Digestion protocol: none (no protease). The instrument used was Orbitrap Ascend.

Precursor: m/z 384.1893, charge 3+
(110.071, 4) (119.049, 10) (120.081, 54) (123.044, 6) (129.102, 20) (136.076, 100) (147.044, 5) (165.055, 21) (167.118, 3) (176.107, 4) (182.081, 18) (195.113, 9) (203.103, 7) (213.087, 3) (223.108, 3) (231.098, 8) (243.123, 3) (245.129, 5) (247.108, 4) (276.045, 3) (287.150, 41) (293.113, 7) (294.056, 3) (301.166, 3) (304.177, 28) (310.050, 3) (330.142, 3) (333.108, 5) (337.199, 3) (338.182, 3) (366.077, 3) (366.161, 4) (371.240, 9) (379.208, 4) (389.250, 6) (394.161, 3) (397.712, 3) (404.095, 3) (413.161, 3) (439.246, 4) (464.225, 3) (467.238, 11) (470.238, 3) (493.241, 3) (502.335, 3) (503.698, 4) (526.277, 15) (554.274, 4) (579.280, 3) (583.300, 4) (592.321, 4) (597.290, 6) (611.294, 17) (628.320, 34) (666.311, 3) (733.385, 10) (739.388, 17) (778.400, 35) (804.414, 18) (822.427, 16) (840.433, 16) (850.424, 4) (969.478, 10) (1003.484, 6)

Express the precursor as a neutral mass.
That works out to 1149.546 Da: (m/z − 1.00728) × 3.

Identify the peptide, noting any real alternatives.
FRYSGKTEY (99%)

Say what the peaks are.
{"120.081": "F immonium", "136.076": "Y immonium", "182.081": "y1", "203.103": "int. TE-28", "213.087": "int. TE-18", "231.098": "int. TE", "287.150": "b2-17", "293.113": "y2-18", "304.177": "b2", "394.161": "y3-18", "439.246": "a3", "464.225": "int. RYSG", "467.238": "b3", "493.241": "y8-18^2+", "526.277": "a4", "554.274": "b4", "579.280": "y5-18", "583.300": "a5", "597.290": "y5", "611.294": "b5", "666.311": "y6-18", "739.388": "b6", "822.427": "b7-18", "840.433": "b7", "969.478": "b8", "1003.484": "y8"}

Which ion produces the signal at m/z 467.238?
That's b3 at m/z 467.238, in other words the first 3 residues (FRY), charge 1+.

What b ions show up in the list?
b2, b3, b4, b5, b6, b7 and b8.

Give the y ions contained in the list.
y1, y5 and y8.